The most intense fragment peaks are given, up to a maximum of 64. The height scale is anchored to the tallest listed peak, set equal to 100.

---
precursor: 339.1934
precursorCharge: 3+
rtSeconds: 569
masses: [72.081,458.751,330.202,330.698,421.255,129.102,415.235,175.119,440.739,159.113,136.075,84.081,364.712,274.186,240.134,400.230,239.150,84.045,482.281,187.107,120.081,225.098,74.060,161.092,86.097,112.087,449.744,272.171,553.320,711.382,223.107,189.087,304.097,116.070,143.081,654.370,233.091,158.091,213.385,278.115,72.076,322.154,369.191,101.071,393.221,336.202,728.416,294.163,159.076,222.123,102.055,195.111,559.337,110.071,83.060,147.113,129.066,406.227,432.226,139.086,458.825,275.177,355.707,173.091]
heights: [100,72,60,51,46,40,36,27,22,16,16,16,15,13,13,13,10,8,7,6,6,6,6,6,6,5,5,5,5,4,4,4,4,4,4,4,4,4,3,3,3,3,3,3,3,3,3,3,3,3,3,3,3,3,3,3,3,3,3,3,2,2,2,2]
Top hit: VSTGTAARPR - secure, 99%
PTMs: none
Theoretical neutral mass: 1014.5570 Da
Matched intensity: 48%
Bond coverage: 6 of 9
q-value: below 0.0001
Neutral mass: 1014.558 Da
Order not shown by the fragments: T5-R8
Peak identities: immonium V = 72.081; immonium T = 74.060; immonium R-NH3 = 112.087; AA internal = 143.081; y1-NH3 = 158.091; TG internal = 159.076; a2 = 159.113; ST-CO internal = 161.092; TA internal = 173.091; y1 = 175.119; b2 = 187.107; ST internal = 189.087; y2 = 272.171; y6^2+ = 336.202; y7-H2O^2+ = 355.707; y7^2+ = 364.712; TAAR internal = 400.230; y8-H2O^2+ = 406.227; y8^2+ = 415.235; y9-H2O^2+ = 449.744; y9^2+ = 458.751; y4-NH3 = 482.281; y5-NH3 = 553.320; y6-NH3 = 654.370; y7 = 728.416

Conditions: Sample source (organism): Maribacter sp. MAR_2009_72. Experimental condition: strain: MAR_2009_72 (DSM 29384); material: cells; medium: HaHa_100V with 0.3 g/L casamino acids; treatment: galactose; dose: 2 g/L; time: harvest at OD600 0.25. The peptides come from proteins digested with trypsin. Run on Q Exactive HF, fragmented with HCD.